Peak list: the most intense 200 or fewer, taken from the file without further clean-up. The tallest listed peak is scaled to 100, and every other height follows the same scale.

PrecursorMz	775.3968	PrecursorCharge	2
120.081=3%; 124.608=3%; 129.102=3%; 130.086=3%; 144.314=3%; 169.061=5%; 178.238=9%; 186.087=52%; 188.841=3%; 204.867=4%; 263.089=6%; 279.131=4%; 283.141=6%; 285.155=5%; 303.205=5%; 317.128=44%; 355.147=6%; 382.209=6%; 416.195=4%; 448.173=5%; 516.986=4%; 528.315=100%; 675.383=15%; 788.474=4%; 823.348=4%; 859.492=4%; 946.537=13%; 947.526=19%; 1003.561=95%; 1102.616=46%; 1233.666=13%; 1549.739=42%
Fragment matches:
imm(F)	120.081
y1-H2O	129.102
y1-NH3	130.086
b2-NH3	169.061
b2	186.087
MM internal	263.089
PQG internal	283.141
QGV internal	285.155
y3	303.205
b3	317.128
PQGV internal	382.209
b4	448.173
y5	528.315
y6	675.383
y7	788.474
y8	859.492
y9	946.537
y10	1003.561
y11	1102.616
y12	1233.666
Peptide candidates:
  GQMMVGSALFPQGVK | 99%
Calculated mass: 1548.7793 Da; Intensity explained: 81%; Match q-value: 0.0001; Protein match: Xaa-Pro aminopeptidase ApepP isoform X1 (LOC113508972, A0A7E5X445); Protein positions: 501-515; Residues the ladder does not order: G1-Q2, P11-Q12, G13-K15

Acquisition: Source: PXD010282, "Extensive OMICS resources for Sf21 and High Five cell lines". The study's record names Spodoptera frugiperda and Trichoplusia ni. Experimental condition: strain: High Five; material: cells; extract: tryptic peptides, high pH reversed-phase prefractionated; method: MaxQuant Andromeda peak list, HCD FTMS. Digestion: trypsin. Note that fragments of known charge are reported as if singly charged.